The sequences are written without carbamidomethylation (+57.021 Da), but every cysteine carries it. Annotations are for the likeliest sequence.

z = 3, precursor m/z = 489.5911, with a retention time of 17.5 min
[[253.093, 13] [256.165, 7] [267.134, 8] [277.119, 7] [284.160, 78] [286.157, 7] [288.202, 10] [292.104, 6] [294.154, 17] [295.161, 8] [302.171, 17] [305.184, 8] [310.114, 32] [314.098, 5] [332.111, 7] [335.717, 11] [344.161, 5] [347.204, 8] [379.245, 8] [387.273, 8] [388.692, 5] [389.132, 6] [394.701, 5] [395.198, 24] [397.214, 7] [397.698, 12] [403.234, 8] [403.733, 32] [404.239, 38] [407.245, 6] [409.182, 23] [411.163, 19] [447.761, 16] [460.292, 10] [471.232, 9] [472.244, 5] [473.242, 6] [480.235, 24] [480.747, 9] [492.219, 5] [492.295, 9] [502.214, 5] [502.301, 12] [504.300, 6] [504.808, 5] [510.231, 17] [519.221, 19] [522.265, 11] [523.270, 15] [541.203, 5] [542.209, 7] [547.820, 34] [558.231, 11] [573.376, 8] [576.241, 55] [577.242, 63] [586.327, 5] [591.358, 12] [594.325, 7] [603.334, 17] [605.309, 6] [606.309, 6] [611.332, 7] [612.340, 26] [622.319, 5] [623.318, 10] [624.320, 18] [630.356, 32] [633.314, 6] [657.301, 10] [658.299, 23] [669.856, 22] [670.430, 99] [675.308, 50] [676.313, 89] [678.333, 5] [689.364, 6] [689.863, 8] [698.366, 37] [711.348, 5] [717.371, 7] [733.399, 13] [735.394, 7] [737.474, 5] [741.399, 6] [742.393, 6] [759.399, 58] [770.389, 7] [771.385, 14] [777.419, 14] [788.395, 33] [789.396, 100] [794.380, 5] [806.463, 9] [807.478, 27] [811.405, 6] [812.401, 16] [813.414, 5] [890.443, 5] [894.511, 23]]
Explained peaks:
347.204: y3+
460.292: y4+
573.376: y5+
670.430: y6+
335.717: y6++
807.478: y7+
404.239: y7++
894.511: y8+
447.761: y8++
504.300: y9++
547.820: y10++
612.340: y11++
669.856: y12++
698.366: y13++
603.334: y11-H2O++
689.364: y13-H2O++
689.863: y13-NH3++
314.098: internal-DES-H2O
332.111: internal-DES
389.132: internal-GDES
Peptide call: AGDESLSHPLLTAR
Match confidence: 0.99
Mods: none
Theoretical neutral mass: 1465.7525 Da
Error: -0.7 ppm
Share of listed intensity explained: 24%
Protein: ATP synthase gamma chain (atpG, Q1CX34)
Observed mass: 1465.751 Da
Order taken from the database: T12-R14

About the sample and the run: Sample species: Myxococcus xanthus. Experimental condition: material: cells; treatment: biotin 100 µM and cephalexin 35 µg/ml; time: 4 h; medium: 1% CTT liquid medium; extract: streptavidin enrichment of biotinylated proteins, on-bead tryptic digest. Proteolysis: trypsin. Acquired on Orbitrap Exploris 480 with HCD.